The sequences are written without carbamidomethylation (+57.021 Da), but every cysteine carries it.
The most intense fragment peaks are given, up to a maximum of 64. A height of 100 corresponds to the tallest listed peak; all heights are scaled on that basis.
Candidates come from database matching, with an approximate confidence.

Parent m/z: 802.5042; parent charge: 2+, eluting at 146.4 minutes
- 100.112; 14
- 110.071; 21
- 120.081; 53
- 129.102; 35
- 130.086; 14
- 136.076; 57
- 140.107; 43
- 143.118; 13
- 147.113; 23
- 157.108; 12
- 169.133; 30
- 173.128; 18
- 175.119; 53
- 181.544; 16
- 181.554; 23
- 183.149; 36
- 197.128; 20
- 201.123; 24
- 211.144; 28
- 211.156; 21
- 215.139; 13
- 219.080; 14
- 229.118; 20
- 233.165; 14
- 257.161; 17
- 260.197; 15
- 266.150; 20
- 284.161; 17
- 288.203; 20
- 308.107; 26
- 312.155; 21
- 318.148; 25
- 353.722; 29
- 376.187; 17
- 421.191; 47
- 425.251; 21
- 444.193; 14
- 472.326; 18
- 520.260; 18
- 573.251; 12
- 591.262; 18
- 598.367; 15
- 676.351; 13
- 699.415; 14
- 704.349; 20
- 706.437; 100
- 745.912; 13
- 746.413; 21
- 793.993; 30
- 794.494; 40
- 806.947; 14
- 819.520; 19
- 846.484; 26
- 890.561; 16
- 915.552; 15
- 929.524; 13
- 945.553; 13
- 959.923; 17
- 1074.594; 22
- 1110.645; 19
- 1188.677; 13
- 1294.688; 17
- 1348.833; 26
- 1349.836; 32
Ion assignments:
175.119  y1
288.203  y2
1348.833  y13
157.108  y1-H2O
425.251  y4-NH3
706.437  b14-H2O(2+)
793.993  precursor-NH3(2+)
794.494  precursor-NH3(2+) isotope
1349.836  y13 isotope
Likeliest peptide: RVPVLGSLLNLPGIR, uncertain, 60%
Neutral mass: 1602.994 Da

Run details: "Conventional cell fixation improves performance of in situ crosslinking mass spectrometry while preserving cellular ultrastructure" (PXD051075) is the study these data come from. The study's record names Escherichia coli and Homo sapiens. Sample details: strain: A549; material: cells; treatment: no fixation; dose: 1 mM labeling reagent; time: 30 min labeling; medium: Ham's F-12K with 10% FBS. The sample was digested using trypsin. Run on Orbitrap Eclipse, fragmented with HCD.